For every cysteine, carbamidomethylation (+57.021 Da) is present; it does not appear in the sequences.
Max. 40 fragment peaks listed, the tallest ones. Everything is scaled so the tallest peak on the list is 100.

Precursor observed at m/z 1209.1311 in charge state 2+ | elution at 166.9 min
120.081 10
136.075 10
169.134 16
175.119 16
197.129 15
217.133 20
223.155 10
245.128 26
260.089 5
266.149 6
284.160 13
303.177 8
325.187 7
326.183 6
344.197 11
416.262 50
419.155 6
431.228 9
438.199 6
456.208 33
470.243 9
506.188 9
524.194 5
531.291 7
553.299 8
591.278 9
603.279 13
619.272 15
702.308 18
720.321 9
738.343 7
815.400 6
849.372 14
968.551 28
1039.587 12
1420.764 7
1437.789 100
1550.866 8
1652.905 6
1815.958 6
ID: FPVSGDYTIPMGLAPLNIDIQR
Estimated probability: 0.99
Modifications: none
Formula: C110H173N27O32S
Theoretical neutral mass: 2416.2461 Da
Error: +0.7 ppm
Bonds covered: 12 of 21
Observed mass: 2416.248 Da
Stretches of unproven order: F1-P2, G5-D6, Y7-T8, P10-L13, P15-I18
Annotated peaks: 1437.789 is y13, 416.262 is y3, 456.208 is internal-PVSGD, 968.551 is y8, 245.128 is b2, 217.133 is a2, 169.134 is internal-PV-CO, 175.119 is y1, 619.272 is internal-PVSGDY, 197.129 is internal-PV, 849.372 is b8-H2O, 603.279 is b6, 284.160 is internal-PVS, 1039.587 is y9, 344.197 is b3, 136.075 is imm Y, 120.081 is imm F, 431.228 is b4, 470.243 is b5-H2O, 303.177 is y2, 553.299 is internal-PLNID, 1550.866 is y14, 325.187 is internal-PLN, 1420.764 is y13-NH3, 531.291 is y4, 266.149 is internal-PVS-H2O, 326.183 is b3-H2O, 260.089 is internal-SGD

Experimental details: Organisms in this study: Candida albicans and Proteus mirabilis HI4320. The sample: strain: HI4320; medium: KBM cell culture medium; treatment: none (unconditioned medium); time: 5 h. Digestion: trypsin. Data acquired on Q Exactive HF.